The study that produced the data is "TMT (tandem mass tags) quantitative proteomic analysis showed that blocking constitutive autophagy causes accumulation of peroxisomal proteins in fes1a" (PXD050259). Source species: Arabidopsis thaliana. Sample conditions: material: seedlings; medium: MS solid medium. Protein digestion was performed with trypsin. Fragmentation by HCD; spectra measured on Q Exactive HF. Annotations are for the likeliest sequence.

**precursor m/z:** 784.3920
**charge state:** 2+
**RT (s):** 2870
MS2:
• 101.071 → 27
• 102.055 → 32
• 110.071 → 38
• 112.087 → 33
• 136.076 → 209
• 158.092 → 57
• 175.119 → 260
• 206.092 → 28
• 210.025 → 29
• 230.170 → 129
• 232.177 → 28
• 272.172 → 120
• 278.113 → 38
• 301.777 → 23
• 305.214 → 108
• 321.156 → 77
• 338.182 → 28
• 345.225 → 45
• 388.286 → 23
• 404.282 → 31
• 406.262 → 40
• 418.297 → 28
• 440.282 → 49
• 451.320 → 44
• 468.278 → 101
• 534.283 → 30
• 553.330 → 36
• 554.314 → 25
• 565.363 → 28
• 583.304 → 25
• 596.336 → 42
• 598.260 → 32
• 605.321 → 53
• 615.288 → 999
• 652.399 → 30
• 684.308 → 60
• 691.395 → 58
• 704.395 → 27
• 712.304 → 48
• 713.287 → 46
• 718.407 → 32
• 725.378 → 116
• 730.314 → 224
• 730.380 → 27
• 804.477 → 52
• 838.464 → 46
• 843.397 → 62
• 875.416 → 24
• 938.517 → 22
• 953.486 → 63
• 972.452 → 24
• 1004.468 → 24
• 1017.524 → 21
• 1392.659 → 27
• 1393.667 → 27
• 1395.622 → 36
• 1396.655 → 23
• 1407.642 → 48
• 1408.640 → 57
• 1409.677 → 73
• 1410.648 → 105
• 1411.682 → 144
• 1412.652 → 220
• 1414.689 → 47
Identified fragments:
175.119 y1 +R
338.182 y2 +Y
615.288 y5 +GGY
730.314 y6 +N(deam)
843.397 y7 +I
468.278 b1 +(tmtpro)-Y
596.336 b2 +Q
725.378 b3 +E
838.464 b4 +I
953.486 b5 +N(deam)
1393.667 b9
158.092 y1-NH3
321.156 y2-NH3
598.260 y5-NH3
713.287 y6-NH3
440.282 a1
278.113 internal GGY
101.071 Q immonium
102.055 E immonium
112.087 R-NH3 immonium
136.076 Y immonium
305.214 tag ion
Call: (tmtpro)-YQEIN(deam)GGYYR, high, 99%
Modifications: a TMTpro tag on the N-terminus and deamidation on N5 | Chemical formula: C65[13C]7H103N15[15N]2O22 | Mass error: +3.5 ppm | Explained intensity: 57% | Measured neutral mass: 1566.769 Da | Order not shown by the fragments: G6-Y8